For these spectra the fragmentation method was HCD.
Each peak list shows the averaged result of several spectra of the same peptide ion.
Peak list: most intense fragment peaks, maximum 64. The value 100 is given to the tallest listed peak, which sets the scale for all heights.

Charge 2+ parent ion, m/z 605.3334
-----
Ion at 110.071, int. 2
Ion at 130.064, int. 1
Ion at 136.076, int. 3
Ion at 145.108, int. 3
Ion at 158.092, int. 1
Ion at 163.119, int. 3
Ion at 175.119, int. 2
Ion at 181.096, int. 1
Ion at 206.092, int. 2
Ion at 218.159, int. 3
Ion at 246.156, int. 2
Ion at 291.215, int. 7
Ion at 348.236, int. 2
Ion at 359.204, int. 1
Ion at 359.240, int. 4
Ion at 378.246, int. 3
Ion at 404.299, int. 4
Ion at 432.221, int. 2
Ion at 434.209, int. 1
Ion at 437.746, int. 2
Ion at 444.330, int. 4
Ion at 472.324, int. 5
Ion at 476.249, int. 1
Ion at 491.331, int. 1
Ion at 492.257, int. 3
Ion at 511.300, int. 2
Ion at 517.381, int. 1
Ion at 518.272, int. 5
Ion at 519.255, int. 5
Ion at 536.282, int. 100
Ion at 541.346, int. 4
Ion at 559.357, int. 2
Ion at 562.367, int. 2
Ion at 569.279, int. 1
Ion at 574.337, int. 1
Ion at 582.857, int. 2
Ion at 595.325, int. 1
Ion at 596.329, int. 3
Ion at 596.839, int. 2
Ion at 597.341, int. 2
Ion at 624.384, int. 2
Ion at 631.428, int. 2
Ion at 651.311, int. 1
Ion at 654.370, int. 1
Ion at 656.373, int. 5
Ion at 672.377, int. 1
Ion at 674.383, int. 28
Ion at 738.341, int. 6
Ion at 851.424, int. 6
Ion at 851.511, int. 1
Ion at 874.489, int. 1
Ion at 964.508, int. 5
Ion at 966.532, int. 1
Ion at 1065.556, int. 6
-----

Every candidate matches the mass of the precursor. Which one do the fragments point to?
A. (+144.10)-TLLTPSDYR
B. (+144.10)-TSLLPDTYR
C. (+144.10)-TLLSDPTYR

(C)
Matched b and y ions stand at 7 for A, 5 for B and 11 for C.

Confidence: 0.99
Identified fragments:
136.08: immonium Y
145.11: cleaved tag
158.09: y1-NH3
175.12: y1
218.16: a1
246.16: b1
359.24: b2
444.33: a3
472.32: b3
518.27: y4-H2O
519.26: y4-NH3
536.28: y4
541.35: b4-H2O
559.36: b4
596.33: precursor-H2O^2
596.84: precursor-H2O^2+i
597.34: precursor-H2O^2+2i
651.31: y5
656.37: b5-H2O
674.38: b5
738.34: y6
851.42: y7
964.51: y8